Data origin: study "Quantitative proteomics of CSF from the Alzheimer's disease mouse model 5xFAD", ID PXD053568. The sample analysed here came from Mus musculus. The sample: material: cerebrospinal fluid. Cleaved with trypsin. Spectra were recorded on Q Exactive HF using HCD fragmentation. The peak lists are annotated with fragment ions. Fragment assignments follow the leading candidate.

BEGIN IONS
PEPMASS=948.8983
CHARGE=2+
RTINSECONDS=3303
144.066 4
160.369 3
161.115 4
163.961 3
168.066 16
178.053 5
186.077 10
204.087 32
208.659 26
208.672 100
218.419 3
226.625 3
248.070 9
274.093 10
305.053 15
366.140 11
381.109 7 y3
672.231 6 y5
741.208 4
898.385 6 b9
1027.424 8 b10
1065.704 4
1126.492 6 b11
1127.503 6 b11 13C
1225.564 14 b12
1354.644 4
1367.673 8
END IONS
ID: HTAC(+57.02)NSGGLEVVYQSC(+57.02)D 0.90
Mods: carbamidomethylation on C4 and carbamidomethylation on C16
Molecular formula: C76H117N23O30S2
Bonds covered: 5 of 16
Organism: Mus musculus
Peptide ends: one end was not made by the enzyme